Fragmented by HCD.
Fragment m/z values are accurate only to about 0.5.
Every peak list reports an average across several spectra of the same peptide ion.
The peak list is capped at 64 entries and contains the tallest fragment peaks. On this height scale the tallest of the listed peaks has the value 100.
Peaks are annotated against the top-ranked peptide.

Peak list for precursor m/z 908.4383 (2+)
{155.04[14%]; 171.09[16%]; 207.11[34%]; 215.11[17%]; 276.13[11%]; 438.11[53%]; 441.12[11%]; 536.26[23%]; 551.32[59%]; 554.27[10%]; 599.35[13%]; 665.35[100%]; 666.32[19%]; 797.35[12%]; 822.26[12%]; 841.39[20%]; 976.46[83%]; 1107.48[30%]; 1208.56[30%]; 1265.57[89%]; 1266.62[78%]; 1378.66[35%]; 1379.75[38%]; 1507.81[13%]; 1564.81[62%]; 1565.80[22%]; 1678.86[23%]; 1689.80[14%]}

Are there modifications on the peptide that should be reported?
Nope.

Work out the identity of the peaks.
  276.13 y2 +TR
  536.26 y4 +FI
  665.35 y5 +E
  976.46 y8 +PVD
  1107.48 y9 +M
  554.27 y9²⁺
  1208.56 y10 +T
  1265.57 y11 +G
  1378.66 y12 +I
  1507.81 y13 +E
  1564.81 y14 +G
  1678.86 y15 +N
  438.11 b4
  551.32 b5 +I
  822.26 b8-H2O
  666.32 y5 M+1
  1266.62 y11 M+1
  1379.75 y12 M+1
  1565.80 y14 M+1

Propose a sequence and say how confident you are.
HNGEIGTMPVDEFITR (99%)

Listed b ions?
b4 and b5.

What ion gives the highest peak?
m/z 665.35 is labelled y5, which refers to the last 5 residues (EFITR), charge 1+.